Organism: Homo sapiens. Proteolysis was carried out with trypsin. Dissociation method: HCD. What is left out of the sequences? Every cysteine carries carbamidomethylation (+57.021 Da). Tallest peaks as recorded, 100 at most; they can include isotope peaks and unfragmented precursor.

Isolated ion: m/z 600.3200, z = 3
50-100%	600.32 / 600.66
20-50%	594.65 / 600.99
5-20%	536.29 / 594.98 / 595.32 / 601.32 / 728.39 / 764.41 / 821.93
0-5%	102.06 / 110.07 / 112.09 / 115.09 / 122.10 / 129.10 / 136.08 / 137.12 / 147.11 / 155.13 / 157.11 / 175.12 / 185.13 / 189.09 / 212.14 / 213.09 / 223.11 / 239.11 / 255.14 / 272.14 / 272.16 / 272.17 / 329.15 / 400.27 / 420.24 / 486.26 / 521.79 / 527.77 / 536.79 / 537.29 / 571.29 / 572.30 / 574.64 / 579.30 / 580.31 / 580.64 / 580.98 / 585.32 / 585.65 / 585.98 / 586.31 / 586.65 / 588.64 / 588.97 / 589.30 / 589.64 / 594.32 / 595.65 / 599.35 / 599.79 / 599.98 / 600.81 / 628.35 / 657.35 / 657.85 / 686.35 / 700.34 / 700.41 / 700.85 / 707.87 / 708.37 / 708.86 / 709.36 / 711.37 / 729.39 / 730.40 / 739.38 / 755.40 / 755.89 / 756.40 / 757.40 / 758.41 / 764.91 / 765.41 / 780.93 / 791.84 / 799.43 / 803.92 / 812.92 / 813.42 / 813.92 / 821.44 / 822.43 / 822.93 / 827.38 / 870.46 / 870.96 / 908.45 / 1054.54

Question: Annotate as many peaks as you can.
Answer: imm(E) (102.06), imm(R-NH3) (112.09), y1-H2O (157.11), y1 (175.12), y2-NH3 (255.14), b2 (272.14), y2 (272.17), y3 (400.27), b4 (486.26), b9^2 (521.79), y9-NH3^2 (527.77), y9^2 (536.29), y9^2 iso1 (536.79), y9^2 iso2 (537.29), precursor-H2O^3 (594.32), precursor-NH3^3 (594.65), precursor-NH3^3 iso1 (594.98), precursor-NH3^3 iso2 (595.32), precursor-NH3^3 iso3 (595.65), precursor^3 (600.32), precursor^3 iso1 (600.66), precursor^3 iso2 (600.99), precursor^3 iso3 (601.32), y5 (628.35), y11^2 (657.35), y12^2 (707.87), y12^2 iso1 (708.37), b6-NH3 (711.37), b6 (728.39), b6 iso1 (729.39), b6 iso2 (730.40), y6-H2O (739.38), b13-NH3^2 (755.89), y6 (757.40), y6 iso1 (758.41), b7 (799.43), b14-H2O^2 (803.92), b14^2 (812.92), y14-NH3^2 (813.42), y14-NH3^2 iso1 (813.92), y14^2 (821.93), y14^2 iso1 (822.43), y14^2 iso2 (822.93), y9-NH3 (1054.54)

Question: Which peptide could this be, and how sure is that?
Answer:
- RDITLEASRENNKPR | near certain